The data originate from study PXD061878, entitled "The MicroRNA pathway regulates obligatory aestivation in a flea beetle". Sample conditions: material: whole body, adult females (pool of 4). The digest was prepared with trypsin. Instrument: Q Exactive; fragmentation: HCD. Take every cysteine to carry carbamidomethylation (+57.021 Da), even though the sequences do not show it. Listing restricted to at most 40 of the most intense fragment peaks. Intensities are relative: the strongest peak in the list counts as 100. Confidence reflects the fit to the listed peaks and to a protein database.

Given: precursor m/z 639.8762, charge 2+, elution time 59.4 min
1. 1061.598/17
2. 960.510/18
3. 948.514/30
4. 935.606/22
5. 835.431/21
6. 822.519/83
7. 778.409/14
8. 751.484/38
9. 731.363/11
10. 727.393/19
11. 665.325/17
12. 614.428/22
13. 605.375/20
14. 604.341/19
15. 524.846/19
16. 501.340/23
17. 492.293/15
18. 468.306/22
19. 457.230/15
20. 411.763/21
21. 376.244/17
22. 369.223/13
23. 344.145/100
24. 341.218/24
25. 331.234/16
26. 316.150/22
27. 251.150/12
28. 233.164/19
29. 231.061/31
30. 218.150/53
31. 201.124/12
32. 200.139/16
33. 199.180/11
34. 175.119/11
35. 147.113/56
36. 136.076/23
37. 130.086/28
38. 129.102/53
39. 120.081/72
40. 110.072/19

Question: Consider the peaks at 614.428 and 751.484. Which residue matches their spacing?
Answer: A gap of 137.056 fits histidine (H), residue mass 137.059.

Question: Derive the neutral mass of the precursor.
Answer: That works out to 1277.738 Da: (m/z − 1.00728) × 2.

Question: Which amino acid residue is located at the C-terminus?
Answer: It is lysine (K).

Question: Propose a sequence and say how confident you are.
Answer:
  DDLIAHLGIIAK	firm

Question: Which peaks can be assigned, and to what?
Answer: Imm-H (110.072) | y1-H2O+ (129.102) | y1-NH3+ (130.086) | y1+ (147.113) | y2-H2O+ (200.139) | y2-NH3+ (201.124) | y2+ (218.150) | b2+ (231.061) | internal HL (251.150) | a3+ (316.150) | y3+ (331.234) | b3+ (344.145) | y7++ (376.244) | y8++ (411.763) | b4+ (457.230) | y9++ (468.306) | y5+ (501.340) | y10++ (524.846) | y6+ (614.428) | b6+ (665.325) | y7+ (751.484) | b7+ (778.409) | y8+ (822.519) | b8+ (835.431) | y9+ (935.606) | b9+ (948.514) | b10+ (1061.598)

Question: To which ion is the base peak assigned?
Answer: The peak at m/z 344.145 is assigned to b3+, which represents the first 3 residues (DDL), charge 1+.

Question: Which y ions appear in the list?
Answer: y1, y2, y3, y5, y6, y7, y8, y9 and y10.

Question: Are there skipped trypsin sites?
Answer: The peptide contains none.

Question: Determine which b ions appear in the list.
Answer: b2, b3, b4, b6, b7, b8, b9 and b10.